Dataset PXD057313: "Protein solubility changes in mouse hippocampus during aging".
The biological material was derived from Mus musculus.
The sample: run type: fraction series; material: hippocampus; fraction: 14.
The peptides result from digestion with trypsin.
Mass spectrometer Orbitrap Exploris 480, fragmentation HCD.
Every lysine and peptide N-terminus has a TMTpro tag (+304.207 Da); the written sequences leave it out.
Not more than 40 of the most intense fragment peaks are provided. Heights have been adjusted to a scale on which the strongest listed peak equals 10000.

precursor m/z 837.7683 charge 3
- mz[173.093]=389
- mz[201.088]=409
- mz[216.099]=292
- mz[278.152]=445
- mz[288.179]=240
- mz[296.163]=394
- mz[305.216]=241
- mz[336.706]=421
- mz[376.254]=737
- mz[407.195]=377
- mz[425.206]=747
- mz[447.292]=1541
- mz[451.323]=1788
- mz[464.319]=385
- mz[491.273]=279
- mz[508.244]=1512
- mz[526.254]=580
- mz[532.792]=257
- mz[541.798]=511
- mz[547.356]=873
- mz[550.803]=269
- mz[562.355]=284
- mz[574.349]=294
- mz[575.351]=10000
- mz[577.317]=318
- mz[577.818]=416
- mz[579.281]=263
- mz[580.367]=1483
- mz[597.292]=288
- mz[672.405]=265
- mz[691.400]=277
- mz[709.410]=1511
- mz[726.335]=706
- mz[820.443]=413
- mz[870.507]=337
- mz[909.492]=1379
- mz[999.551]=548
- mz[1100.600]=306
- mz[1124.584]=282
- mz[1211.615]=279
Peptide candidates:
1. AAQPPTETAESSQAEEEK - 0.99
Modifications: only the fixed ones; Elemental formula: C93[13C]14H173N23[15N]4O41; Monoisotopic mass: 2510.2633 Da; Bonds covered: 13 of 17; Protein match: Neuromodulin (Gap43, P06837); Species: Mus musculus; Precursor neutral mass: 2510.283 Da
Fragment matches:
173.093	internal TA
201.088	internal AE
216.099	internal SQ
278.152	internal PPT-18
296.163	internal PPT
305.216	cleaved tag
376.254	b1
425.206	internal PPTE
447.292	b2
451.323	y1
526.254	internal PPTET
547.356	a3
562.355	y2-18
575.351	b3
580.367	y2
597.292	internal PPTETA
672.405	b4
691.400	y3-18
709.410	y3
820.443	y4-18
870.507	b6
909.492	y5
999.551	b7
1100.600	b8
1124.584	y7
1211.615	y8